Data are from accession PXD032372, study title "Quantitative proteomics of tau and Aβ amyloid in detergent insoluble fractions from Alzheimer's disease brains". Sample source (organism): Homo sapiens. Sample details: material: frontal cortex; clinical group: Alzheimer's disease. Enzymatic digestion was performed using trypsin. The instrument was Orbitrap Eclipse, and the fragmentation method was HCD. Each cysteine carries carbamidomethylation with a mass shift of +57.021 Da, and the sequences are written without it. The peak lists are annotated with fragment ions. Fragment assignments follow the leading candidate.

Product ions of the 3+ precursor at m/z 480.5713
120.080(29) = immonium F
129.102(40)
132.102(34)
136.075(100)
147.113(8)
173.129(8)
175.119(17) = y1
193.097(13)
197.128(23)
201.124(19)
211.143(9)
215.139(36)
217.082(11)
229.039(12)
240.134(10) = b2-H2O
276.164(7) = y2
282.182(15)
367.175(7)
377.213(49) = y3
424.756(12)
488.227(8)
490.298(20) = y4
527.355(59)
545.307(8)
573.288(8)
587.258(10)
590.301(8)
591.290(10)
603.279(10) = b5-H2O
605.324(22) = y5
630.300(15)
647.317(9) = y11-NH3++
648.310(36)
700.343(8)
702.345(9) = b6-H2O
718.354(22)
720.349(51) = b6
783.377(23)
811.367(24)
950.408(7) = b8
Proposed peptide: EKSEFVDDITTR
Assignment confidence: 0.99
Competing matches: none
Molecular formula: C61H98N16O24; Calculated monoisotopic mass: 1438.6940 Da; Precursor mass error: -1.3 ppm; Intensity explained: 29%; Bond coverage: 6 of 11; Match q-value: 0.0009; Species: Homo sapiens; Residues the ladder does not order: E1-V6